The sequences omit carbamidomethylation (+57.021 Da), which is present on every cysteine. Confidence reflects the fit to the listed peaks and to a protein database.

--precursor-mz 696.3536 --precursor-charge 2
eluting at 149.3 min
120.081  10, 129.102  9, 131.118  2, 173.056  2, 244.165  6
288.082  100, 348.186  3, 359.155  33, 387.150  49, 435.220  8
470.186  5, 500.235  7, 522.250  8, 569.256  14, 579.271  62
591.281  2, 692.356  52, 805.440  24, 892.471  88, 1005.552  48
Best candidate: DGDVISILGSSGSGK (prob. 99%)
Chemical formula: C57H98N16O24 | Calculated mass: 1390.6940 Da | Error: -1.0 ppm | Cleavages seen: 10 of 14 | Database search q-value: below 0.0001 | Taxon: Pseudomonas putida | Precursor neutral mass: 1390.693 Da
Peak assignments: {"b3": 288.08, "y10": 892.47, "y7": 579.27, "y8": 692.36, "b4": 387.15, "y11": 1005.55, "a4": 359.16, "y9": 805.44, "b6-H2O": 569.26, "y1-H2O": 129.10, "y6": 522.25, "y5": 435.22, "b5": 500.24, "y4": 348.19, "b2": 173.06}

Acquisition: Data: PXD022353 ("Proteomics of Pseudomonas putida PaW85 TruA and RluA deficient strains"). The analysed material came from Pseudomonas putida KT2440. Experimental condition: strain: PaW85 (KT2440 isogenic); material: whole cells; genotype: truA deletion; medium: M9 glucose + casamino acids; time: mid-log phase. The digest was prepared with trypsin. MS/MS acquired on LTQ Orbitrap XL.